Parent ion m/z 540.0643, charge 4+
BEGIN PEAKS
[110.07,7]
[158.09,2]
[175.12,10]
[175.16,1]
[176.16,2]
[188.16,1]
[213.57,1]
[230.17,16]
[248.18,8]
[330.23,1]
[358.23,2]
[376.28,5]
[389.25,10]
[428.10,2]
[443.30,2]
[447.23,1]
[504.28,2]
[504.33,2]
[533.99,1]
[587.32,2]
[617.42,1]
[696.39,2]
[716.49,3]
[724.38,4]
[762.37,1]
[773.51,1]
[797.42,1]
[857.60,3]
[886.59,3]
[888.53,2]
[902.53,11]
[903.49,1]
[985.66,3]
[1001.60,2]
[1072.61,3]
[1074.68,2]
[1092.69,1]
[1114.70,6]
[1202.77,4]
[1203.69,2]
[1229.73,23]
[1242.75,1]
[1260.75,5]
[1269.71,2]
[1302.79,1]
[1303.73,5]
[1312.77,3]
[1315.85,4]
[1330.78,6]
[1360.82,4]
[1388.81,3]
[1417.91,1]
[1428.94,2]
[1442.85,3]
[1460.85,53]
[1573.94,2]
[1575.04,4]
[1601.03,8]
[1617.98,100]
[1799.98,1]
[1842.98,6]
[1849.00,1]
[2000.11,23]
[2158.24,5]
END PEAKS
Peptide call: [TMT6plex]-K[TMT6plex]WDK[TMT6plex]DEYEK[TMT6plex]
Reliability: 90%
PTMs: a TMT 6/10/11-plex tag on the N-terminus, a TMT 6/10/11-plex tag on K1, a TMT 6/10/11-plex tag on K4 and a TMT 6/10/11-plex tag on K9
Theoretical neutral mass: 2156.2289 Da
Mass error: -0.4 ppm
Matched intensity: 8%
Backbone bonds with an ion: 4 of 8
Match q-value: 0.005
Precursor neutral mass: 2156.228 Da
Annotation:
230.17	intact tag
376.28	y1
773.51	b2
797.42	y4
888.53	b3
1269.71	y6
1360.82	b5

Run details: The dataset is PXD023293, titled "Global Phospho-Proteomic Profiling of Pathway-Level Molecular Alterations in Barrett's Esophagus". Material from Homo sapiens was analysed. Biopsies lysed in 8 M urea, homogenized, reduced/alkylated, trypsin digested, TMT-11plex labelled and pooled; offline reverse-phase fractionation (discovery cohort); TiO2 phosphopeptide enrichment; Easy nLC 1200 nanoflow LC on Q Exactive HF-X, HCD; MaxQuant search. The sample: material: esophageal biopsy; multiplexed: Barrett's esophagus, paired adjacent normal and non-Barrett's control biopsies. Digestion of the proteins employed trypsin. Instrument for these spectra: Q Exactive HF-X. Where isotope peaks gave a fragment's charge, it was converted to its singly charged m/z.